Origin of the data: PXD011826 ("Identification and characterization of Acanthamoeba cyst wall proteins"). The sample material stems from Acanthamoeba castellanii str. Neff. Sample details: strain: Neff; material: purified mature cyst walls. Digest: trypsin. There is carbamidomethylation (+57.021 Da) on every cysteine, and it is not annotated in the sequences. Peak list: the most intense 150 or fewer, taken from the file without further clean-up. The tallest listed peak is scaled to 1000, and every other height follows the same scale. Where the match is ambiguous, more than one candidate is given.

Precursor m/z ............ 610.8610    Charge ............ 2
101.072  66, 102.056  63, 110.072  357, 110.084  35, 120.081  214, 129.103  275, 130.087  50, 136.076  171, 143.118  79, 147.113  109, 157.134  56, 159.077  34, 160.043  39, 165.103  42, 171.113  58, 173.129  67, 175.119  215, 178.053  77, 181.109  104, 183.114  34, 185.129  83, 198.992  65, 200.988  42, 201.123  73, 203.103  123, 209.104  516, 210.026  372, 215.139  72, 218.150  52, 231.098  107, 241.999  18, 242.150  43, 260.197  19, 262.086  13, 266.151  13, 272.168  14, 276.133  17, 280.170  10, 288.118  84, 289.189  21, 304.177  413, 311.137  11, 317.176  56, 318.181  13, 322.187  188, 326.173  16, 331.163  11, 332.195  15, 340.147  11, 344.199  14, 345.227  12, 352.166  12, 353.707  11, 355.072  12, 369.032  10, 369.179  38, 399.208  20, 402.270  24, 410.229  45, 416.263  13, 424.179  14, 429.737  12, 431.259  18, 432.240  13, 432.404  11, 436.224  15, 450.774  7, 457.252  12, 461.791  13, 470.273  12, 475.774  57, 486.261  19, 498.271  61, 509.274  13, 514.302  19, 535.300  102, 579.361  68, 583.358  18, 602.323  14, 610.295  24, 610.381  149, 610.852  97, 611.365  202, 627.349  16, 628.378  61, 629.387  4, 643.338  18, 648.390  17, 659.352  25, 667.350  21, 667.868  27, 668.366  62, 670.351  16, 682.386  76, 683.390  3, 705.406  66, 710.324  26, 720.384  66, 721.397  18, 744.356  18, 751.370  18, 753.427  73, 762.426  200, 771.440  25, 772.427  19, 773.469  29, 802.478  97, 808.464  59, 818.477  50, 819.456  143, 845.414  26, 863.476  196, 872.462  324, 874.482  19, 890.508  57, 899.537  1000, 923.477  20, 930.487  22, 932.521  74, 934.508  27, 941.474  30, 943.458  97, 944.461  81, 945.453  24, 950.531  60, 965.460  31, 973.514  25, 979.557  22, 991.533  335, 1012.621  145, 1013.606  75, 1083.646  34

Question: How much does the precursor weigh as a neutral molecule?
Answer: The calculation (m/z − 1.00728) × 2 returns 1219.707 Da.

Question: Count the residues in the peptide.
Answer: 12 residues in total.

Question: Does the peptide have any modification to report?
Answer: The answer is no.

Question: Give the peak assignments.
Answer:
H immonium 110.072
F immonium 120.081
y_1-18 129.103
y_1-17 130.087
y_1 147.113
internal-AL-28 157.134
a_2 181.109
internal-AL 185.129
y_2-17 201.123
b_2 209.104
y_2 218.150
y_3 289.189
b_3-18 304.177
b_3 322.187
y_4 402.270
b_8^2 410.229
internal-PPGFV 498.271
internal-PGFVL 514.302
b_7 720.384
y_8 802.478
b_8 819.456
y_9 899.537
y_10 1012.621
y_11 1083.646

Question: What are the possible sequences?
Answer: HALPPGFVLAAK, probability 99%

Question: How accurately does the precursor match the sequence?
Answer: Compared with the calculated m/z (610.8611), the error amounts to -0.2 ppm.

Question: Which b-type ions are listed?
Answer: b2, b3, b7 and b8.

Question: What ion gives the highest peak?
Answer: Assignment for m/z 899.537: y_9, i.e. the last 9 residues (PPGFVLAAK), charge 1+.

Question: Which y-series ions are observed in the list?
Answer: y1, y2, y3, y4, y8, y9, y10 and y11.